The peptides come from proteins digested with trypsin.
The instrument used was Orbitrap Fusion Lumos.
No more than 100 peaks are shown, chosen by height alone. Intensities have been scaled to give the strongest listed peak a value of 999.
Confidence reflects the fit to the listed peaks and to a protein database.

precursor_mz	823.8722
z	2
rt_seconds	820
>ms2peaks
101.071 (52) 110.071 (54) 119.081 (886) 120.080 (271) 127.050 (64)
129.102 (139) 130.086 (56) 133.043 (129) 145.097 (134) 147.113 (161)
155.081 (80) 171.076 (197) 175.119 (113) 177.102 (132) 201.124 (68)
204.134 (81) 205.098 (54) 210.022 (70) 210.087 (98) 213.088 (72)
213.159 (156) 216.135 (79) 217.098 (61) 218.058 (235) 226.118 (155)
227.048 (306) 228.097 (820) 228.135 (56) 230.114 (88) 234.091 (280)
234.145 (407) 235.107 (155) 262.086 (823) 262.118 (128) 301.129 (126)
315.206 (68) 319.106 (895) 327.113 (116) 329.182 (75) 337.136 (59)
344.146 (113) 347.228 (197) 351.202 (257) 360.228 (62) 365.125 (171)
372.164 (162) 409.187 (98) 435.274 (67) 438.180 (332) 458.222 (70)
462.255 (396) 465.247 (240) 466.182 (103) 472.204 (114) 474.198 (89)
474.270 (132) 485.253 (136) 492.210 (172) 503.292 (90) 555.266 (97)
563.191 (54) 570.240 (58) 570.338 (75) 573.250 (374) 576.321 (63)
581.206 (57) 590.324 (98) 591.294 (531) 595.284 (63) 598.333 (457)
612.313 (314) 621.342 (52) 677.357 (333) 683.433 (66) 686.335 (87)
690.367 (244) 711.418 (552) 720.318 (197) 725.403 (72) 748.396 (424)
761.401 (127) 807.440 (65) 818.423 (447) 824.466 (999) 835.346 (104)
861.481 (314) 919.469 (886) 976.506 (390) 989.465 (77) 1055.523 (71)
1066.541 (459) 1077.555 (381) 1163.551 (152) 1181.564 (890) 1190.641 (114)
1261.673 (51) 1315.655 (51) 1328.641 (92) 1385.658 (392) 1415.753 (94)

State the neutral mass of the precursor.
Mass (neutral) 1645.730 Da, computed as (m/z − 1.00728) × 2.

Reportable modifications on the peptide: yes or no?
The answer is yes: carbamidomethylation on C2.

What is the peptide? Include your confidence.
  TC[Carbamidomethyl]GFDFTGAVEDISK [0.99]

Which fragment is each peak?
120.08 -> imm(F); 129.10 -> y1-H2O; 130.09 -> y1-NH3; 133.04 -> imm(C(cam)); 147.11 -> y1; 216.14 -> y2-H2O; 228.14 -> int(GAV); 230.11 -> int(TGA); 234.09 -> a2; 234.15 -> y2; 262.09 -> b2; 319.11 -> b3; 329.18 -> int(TGAV); 344.15 -> int(VED); 347.23 -> y3; 365.13 -> int(C[Carbamidomethyl]GF); 438.18 -> a4; 462.26 -> y4; 466.18 -> b4; 563.19 -> b5-H2O; 581.21 -> b5; 591.29 -> y5; 690.37 -> y6; 761.40 -> y7; 818.42 -> y8; 919.47 -> y9; 1066.54 -> y10; 1163.55 -> y11-H2O; 1181.56 -> y11; 1328.64 -> y12; 1385.66 -> y13

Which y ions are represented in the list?
y1, y2, y3, y4, y5, y6, y7, y8, y9, y10, y11, y12 and y13.